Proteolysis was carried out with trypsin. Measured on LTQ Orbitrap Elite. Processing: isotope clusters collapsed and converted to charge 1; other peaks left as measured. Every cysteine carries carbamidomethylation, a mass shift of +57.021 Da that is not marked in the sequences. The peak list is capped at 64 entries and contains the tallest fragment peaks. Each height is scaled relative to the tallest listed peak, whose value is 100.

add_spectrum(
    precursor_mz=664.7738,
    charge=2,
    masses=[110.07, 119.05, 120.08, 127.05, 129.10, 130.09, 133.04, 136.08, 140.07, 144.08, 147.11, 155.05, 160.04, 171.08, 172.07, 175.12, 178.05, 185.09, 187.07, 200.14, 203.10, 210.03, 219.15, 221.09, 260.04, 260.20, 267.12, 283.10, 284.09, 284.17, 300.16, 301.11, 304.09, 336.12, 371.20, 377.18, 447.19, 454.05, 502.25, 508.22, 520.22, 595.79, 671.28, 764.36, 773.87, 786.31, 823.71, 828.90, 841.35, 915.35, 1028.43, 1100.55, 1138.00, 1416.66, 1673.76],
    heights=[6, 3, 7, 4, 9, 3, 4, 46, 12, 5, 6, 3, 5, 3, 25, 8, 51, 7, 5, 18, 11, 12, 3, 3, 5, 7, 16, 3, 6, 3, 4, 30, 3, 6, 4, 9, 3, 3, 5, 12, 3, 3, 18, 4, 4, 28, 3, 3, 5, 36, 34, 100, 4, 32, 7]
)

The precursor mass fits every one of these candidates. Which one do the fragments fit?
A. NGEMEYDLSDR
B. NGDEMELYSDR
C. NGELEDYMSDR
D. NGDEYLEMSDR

It is C, NGELEDYMSDR. b and y ions matched: 5 for A, 3 for B, 9 for C and 4 for D.

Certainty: 0.99
Ions assigned: y1 at 175.12, y3 at 377.18, y4 at 508.22, y5 at 671.28, y6 at 786.31, y7 at 915.35, y8 at 1028.43, b2 at 172.07, b3 at 301.11, b2-NH3 at 155.05, b3-H2O at 283.10, b3-NH3 at 284.09, a2 at 144.08, internal GEL at 300.16, Imm-Y at 136.08